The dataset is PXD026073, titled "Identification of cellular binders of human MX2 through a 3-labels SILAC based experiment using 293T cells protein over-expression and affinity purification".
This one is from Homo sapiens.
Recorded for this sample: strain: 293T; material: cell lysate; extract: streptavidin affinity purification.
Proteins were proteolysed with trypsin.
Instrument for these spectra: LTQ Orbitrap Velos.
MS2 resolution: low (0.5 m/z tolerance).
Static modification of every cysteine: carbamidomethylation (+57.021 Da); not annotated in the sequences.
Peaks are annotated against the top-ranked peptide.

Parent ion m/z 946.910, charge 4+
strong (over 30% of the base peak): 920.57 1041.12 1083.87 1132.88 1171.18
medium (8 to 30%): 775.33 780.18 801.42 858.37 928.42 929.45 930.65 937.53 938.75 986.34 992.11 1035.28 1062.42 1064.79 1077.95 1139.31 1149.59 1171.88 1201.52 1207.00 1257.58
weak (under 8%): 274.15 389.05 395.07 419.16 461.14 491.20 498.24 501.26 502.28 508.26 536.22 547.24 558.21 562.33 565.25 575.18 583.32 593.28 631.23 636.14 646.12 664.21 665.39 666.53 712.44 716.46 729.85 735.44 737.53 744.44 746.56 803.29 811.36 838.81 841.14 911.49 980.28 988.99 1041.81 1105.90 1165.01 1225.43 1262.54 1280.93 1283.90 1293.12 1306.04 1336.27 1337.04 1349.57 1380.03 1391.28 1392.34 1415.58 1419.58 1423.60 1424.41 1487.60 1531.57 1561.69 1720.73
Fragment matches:
729.85 y12^2
803.29 y13^2
988.99 y16^2
1105.90 y18^2
1149.59 y19^2
1207.00 y20^2
1257.58 y21^2
838.81 y21^3
1293.12 y22^2
1380.03 y24^2
920.57 y24^3
1423.60 y25^2
992.11 y26^3
1041.12 y27^3
1064.79 y28^3
1083.87 y29^3
1132.88 y30^3
1171.18 y31^3
389.05 b3
536.22 b4
593.28 b5
664.21 b6
811.36 b7
986.34 y26-18^3
1035.28 y27-18^3
1077.95 y29-18^3
575.18 b5-18
646.12 b6-18
508.26 a4
911.49 a8
1062.42 y17^2 or y9-18
665.39 b6+i
Best candidate: SWDFGAFQSSSATDSSM[+15.9949]EEIFQHLM[+15.9949]AYHQEASK, confident, 98%
Mods: oxidation on M17 and oxidation on M25
Chemical formula: C164H234N42O58S2
Intensity explained: 70%
Bonds covered: 16 of 32
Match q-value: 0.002
Protein: Interferon-induced GTP-binding protein Mx1 (MX1, P20591)
Neutral mass: 3783.611 Da
Residues whose order the peaks leave open: S1-W2, S16-M17, E18-I20, Q22-K33